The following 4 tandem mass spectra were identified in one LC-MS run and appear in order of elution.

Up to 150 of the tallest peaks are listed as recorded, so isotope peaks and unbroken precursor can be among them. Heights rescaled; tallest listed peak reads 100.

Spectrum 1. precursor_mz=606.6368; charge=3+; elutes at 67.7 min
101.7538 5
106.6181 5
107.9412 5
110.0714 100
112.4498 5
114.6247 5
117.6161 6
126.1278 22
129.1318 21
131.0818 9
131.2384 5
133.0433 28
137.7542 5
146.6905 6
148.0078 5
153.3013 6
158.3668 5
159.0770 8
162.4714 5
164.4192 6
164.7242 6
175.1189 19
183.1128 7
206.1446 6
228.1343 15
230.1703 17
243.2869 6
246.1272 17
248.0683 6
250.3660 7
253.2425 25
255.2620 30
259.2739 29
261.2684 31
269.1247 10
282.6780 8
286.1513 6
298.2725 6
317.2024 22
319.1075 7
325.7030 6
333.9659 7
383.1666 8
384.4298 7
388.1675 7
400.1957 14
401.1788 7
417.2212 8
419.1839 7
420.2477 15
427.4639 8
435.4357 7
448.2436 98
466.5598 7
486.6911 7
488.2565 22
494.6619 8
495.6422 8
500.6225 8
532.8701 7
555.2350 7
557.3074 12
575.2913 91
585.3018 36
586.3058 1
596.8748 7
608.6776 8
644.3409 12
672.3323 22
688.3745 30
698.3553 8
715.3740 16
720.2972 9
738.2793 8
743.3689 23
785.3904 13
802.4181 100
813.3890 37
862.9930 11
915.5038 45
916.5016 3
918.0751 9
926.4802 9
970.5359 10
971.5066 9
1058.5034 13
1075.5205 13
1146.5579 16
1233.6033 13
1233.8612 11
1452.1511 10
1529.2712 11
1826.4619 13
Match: (tmt)-SMHSAC(cam)LNLSANQR
Conf.: near certain
Modifications: a TMT 6/10/11-plex tag on the N-terminus and carbamidomethylation on C6
Backbone bonds with an ion: 12 of 13
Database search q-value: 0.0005
Source protein: Rootletin (MGAL_10B030738, A0A8B6DTX0)
Location: 372-385
Taxon: Mytilus galloprovincialis
Interpreted peaks:
- 175.1189: y1
- 417.2212: y3
- 488.2565: y4
- 575.2913: y5
- 688.3745: y6
- 802.4181: y7
- 915.5038: y8
- 1075.5205: y9
- 1146.5579: y10
- 1233.6033: y11
- 317.2024: b1
- 448.2436: b2
- 585.3018: b3
- 672.3323: b4
- 743.3689: b5
- 286.1513: y2-NH3
- 400.1957: y3-NH3
- 785.3904: y7-NH3
- 1058.5034: y9-NH3
- 813.3890: b13-H2O++
- 420.2477: a2
- 557.3074: a3
- 644.3409: a4
- 715.3740: a5
- 131.0818: SA-CO internal
- 159.0770: SA internal
- 228.1343: LN internal
- 319.1075: SAC(cam) internal
- 388.1675: C(cam)LN internal
- 401.1788: SANQ internal
- 110.0714: immonium H
- 133.0433: immonium C(cam)
- 230.1703: cleaved tag
- 126.1278: tag reporter
- 129.1318: tag reporter
- 586.3058: b3 13C
- 916.5016: y8 13C

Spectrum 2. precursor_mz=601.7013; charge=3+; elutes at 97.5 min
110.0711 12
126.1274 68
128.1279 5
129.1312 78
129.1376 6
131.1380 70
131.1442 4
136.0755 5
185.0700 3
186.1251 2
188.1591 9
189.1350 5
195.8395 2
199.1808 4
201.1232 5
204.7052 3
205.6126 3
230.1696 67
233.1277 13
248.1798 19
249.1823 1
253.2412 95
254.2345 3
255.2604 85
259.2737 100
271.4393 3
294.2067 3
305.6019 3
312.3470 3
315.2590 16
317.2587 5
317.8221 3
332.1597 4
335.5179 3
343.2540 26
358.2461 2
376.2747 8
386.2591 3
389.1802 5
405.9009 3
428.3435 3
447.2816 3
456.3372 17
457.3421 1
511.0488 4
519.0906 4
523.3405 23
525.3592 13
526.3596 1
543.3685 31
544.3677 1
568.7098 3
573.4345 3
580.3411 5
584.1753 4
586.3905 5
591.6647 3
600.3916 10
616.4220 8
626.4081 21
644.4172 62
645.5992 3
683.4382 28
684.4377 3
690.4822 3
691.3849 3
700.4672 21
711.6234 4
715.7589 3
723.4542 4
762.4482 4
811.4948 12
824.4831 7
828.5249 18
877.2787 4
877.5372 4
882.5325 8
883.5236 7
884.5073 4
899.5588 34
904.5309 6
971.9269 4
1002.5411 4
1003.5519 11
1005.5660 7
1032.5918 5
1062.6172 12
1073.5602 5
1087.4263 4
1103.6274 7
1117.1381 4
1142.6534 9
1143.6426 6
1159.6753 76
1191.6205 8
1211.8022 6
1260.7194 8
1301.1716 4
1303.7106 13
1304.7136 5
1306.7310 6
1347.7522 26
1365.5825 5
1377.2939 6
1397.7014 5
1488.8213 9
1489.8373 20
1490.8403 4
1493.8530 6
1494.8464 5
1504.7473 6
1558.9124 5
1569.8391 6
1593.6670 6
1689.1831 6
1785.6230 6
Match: (tmt)-LISTPYAGAPAK(tmt)R
Conf.: near certain
Modifications: a TMT 6/10/11-plex tag on the N-terminus and a TMT 6/10/11-plex tag on K12
Backbone bonds with an ion: 9 of 12
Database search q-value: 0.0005
Source protein: Uncharacterized protein (MGAL_10B025606, A0A8B6HJK9)
Location: 220-232
Taxon: Mytilus galloprovincialis
Interpreted peaks:
- 700.4672: y4
- 386.2591: y5++
- 828.5249: y6
- 899.5588: y7
- 1062.6172: y8
- 1159.6753: y9
- 580.3411: y9++
- 1260.7194: y10
- 1347.7522: y11
- 343.2540: b1
- 456.3372: b2
- 543.3685: b3
- 644.4172: b4
- 904.5309: b6
- 1032.5918: b8
- 1103.6274: b9
- 586.3905: y3-NH3
- 683.4382: y4-NH3
- 811.4948: y6-NH3
- 882.5325: y7-NH3
- 1142.6534: y9-NH3
- 525.3592: b3-H2O
- 626.4081: b4-H2O
- 723.4542: b5-H2O
- 315.2590: a1
- 428.3435: a2
- 616.4220: a4
- 332.1597: PYA internal
- 389.1802: PYAG internal
- 136.0755: immonium Y
- 230.1696: cleaved tag
- 126.1274: tag reporter
- 128.1279: tag reporter
- 129.1312: tag reporter
- 129.1376: tag reporter
- 131.1380: tag reporter
- 131.1442: tag reporter
- 457.3421: b2 13C
- 526.3596: b3-H2O 13C
- 544.3677: b3 13C
- 684.4377: y4-NH3 13C

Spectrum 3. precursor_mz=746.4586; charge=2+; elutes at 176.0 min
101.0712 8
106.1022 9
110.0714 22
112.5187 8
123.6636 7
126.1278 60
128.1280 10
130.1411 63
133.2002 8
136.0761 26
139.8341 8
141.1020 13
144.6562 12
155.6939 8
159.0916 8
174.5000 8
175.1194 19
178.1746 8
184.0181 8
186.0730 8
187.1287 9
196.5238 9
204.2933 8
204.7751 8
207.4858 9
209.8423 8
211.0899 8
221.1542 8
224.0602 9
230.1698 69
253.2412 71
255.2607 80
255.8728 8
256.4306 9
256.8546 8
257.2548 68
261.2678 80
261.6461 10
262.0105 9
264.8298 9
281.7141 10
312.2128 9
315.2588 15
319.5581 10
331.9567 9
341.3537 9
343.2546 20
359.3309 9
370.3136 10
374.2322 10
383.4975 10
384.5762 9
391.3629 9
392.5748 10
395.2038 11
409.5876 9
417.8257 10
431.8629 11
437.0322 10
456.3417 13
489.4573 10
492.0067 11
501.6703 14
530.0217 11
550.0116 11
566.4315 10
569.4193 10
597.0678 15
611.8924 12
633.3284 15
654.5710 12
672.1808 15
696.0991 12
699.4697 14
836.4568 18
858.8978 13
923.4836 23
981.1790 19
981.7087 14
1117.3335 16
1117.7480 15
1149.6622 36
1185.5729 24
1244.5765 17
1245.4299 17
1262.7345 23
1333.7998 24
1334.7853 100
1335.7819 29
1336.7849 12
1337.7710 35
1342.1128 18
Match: (tmt)-LLLSGLTVAYGR
Conf.: very likely
Modifications: a TMT 6/10/11-plex tag on the N-terminus
Backbone bonds with an ion: 6 of 11
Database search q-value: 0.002
Source protein: Sialate O-acetylesterase (MGAL_10B088044, A0A8B6FQ59)
Location: 393-404
Taxon: Mytilus galloprovincialis
Interpreted peaks:
- 175.1194: y1
- 395.2038: y3
- 836.4568: y8
- 923.4836: y9
- 1149.6622: y11
- 343.2546: b1
- 456.3417: b2
- 569.4193: b3
- 315.2588: a1
- 136.0761: immonium Y
- 230.1698: cleaved tag
- 126.1278: tag reporter
- 128.1280: tag reporter
- 130.1411: tag reporter

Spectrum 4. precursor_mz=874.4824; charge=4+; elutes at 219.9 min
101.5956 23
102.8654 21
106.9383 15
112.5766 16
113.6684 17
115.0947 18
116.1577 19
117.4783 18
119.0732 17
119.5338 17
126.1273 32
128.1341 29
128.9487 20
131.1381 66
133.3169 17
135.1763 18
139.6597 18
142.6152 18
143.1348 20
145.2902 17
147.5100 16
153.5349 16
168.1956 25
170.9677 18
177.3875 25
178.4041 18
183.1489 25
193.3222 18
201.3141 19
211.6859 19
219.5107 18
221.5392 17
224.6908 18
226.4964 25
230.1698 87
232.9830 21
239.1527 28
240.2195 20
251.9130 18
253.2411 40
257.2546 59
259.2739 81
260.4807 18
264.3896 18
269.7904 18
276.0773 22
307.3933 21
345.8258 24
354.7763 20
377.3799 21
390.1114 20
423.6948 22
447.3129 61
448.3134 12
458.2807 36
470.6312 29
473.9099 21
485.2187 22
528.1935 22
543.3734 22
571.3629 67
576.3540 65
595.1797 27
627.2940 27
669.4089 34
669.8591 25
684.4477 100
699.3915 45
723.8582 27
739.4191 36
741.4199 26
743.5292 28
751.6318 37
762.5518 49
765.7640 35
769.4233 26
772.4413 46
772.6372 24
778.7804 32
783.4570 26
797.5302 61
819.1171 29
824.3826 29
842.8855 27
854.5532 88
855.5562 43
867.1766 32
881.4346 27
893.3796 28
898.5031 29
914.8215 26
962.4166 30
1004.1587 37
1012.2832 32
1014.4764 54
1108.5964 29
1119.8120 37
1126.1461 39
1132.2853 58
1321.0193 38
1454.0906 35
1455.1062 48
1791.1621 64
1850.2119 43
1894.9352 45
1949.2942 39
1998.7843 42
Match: (tmt)-IDIILGPVTC(cam)GPK(tmt)PFGFPIDC(cam)YEAK(tmt)
Conf.: very likely
Modifications: a TMT 6/10/11-plex tag on the N-terminus, carbamidomethylation on C10, a TMT 6/10/11-plex tag on K13, carbamidomethylation on C21 and a TMT 6/10/11-plex tag on K25
Backbone bonds with an ion: 9 of 24
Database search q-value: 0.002
Source protein: Fibrillin 1 (MGAL_10B052405, A0A8B6FCU4)
Location: 537-561
Taxon: Mytilus galloprovincialis
Interpreted peaks:
- 447.3129: y2
- 576.3540: y3
- 739.4191: y4
- 1014.4764: y6
- 458.2807: b2
- 571.3629: b3
- 684.4477: b4
- 797.5302: b5
- 854.5532: b6
- 881.4346: y5-H2O
- 543.3734: a3
- 230.1698: cleaved tag
- 126.1273: tag reporter
- 128.1341: tag reporter
- 131.1381: tag reporter
- 448.3134: y2 13C
- 855.5562: b6 13C

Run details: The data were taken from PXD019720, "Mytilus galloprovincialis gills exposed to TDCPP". Species sampled: Mytilus galloprovincialis. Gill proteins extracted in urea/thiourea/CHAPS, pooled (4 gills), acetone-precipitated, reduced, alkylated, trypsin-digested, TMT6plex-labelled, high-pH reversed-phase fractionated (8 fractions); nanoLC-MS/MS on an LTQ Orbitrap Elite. The sample: run type: fraction series; material: gills; mixed conditions: control, solvent control (acetone) and TDCPP 10 µg/L at 7 and 28 days; extract: high pH reversed-phase peptide fraction; fraction: fraction 8. Proteins were cut into peptides with trypsin. Instrument used: LTQ Orbitrap Elite.